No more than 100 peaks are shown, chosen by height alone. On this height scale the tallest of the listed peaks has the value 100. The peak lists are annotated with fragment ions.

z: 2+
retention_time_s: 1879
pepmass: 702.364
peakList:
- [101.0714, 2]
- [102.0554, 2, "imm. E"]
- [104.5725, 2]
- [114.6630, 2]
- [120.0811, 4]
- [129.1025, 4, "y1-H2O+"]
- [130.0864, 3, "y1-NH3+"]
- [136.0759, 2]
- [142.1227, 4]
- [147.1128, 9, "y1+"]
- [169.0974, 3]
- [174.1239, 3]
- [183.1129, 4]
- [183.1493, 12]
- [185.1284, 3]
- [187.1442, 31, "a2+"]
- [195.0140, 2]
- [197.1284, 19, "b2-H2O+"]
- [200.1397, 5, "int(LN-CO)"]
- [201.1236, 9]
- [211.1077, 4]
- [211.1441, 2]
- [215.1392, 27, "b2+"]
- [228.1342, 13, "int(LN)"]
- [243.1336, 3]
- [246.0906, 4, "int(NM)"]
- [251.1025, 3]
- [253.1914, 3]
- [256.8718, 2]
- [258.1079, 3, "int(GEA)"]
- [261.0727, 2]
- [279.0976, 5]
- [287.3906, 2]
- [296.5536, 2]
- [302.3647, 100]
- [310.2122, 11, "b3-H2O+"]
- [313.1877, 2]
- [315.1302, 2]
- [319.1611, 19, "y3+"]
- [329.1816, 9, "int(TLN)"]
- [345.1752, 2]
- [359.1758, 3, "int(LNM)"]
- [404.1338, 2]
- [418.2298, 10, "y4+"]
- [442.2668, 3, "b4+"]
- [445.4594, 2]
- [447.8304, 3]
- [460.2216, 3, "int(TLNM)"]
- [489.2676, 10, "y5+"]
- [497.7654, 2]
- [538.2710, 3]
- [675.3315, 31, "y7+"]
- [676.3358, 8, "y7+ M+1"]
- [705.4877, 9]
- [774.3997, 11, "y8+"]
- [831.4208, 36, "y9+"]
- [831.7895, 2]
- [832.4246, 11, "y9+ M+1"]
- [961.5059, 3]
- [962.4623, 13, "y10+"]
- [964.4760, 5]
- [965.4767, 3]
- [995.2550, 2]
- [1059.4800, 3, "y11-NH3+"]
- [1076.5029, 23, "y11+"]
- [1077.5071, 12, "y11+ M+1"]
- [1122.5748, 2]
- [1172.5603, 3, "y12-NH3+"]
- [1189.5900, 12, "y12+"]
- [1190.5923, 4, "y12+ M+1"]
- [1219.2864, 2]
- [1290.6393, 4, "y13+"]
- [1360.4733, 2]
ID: ITLNMGVGEAVGDK
Estimated confidence: 0.99
Mods: none
Formula: C59H102N16O21S
Calculated mass: 1402.7126 Da
Explained intensity: 61%
Cleavages seen: 11 of 13
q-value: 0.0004
From protein: Large ribosomal subunit protein uL5 (rplE, Q5ZYN1)
Taxon: Legionella pneumophila
Observed mass: 1402.713 Da
Residues whose order the peaks leave open: G8-E9, G12-D13

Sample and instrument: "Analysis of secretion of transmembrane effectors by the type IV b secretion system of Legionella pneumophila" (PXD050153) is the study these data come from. The sample is from Legionella pneumophila. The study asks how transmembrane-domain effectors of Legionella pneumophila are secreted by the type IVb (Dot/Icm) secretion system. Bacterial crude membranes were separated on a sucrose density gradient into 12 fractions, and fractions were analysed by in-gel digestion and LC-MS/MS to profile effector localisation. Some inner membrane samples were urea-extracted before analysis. Digested with trypsin. The fragmentation method was HCD, and the measurements were made on Q Exactive.